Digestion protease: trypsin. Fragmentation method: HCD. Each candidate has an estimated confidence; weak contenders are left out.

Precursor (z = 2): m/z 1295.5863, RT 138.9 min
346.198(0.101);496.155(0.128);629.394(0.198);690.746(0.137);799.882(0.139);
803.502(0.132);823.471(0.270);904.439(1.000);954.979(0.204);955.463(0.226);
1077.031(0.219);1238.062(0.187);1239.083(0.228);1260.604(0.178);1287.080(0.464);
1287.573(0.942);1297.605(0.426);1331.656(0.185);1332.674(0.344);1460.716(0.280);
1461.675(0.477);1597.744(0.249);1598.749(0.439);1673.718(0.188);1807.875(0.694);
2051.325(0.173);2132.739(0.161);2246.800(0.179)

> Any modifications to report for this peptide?
Yes, as follows: carbamidomethylation on C3 and carbamidomethylation on C12.

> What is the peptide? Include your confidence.
DYC(+57.02)GWTPLHEAC(+57.02)NYGHLEIVR (secure, 99%)

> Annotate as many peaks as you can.
b4	496.155
y5	629.394
y7	823.471
y15 2+	904.439
y16 2+	954.979
y20 2+	1238.062
y10	1260.604
precursor-NH3 2+	1287.080
precursor-NH3 2+ iso1	1287.573
y11	1331.656
y13	1597.744
y13 iso1	1598.749
y15	1807.875

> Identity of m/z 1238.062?
The signal at m/z 1238.062 corresponds to y20 2+, namely the last 20 residues (YCGWTPLHEACNYGHLEIVR), charge 2+.

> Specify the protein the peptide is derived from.
Tonsoku-like protein (TONSL, Q96HA7), residues 559 to 579.